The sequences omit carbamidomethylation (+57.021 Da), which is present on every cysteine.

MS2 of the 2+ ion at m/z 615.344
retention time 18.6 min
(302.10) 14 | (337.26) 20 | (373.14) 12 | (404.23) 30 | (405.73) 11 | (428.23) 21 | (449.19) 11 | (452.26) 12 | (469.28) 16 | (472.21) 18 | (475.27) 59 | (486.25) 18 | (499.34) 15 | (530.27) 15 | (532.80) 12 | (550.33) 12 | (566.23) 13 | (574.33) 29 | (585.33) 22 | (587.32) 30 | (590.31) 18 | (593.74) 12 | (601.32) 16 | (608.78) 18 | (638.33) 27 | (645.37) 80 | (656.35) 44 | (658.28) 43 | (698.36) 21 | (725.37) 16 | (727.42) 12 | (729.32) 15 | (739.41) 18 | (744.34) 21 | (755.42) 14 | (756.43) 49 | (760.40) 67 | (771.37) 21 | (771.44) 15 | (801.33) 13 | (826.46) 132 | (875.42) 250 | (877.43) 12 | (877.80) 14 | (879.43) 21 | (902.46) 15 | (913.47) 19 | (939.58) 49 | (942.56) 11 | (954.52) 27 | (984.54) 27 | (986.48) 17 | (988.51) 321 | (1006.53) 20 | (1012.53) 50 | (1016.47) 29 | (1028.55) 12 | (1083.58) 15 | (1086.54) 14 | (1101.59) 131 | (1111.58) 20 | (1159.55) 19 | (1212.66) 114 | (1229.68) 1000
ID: KLIDDAVAWAK
Confidence in the match: near certain
Lower-ranked matches: nothing close
Molecular formula: C57H92N14O16; Calculated monoisotopic mass: 1228.6816 Da; Share of listed intensity explained: 71%; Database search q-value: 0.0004; Observed mass: 1228.673 Da; Stretches of unproven order: none
Fragment assignments:
337.26 → b3-H2O
404.23 → y3
428.23 → int(AVAW)
475.27 → y4
486.25 → y9-NH3 2+
574.33 → y5
585.33 → b5
645.37 → y6
656.35 → b6
755.42 → b7
760.40 → y7
826.46 → b8
875.42 → y8
984.54 → a9
988.51 → y9
1012.53 → b9
1083.58 → b10
1101.59 → y10
1229.68 → p

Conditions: Peptides were generated by digestion with trypsin. MS used: timsTOF Pro.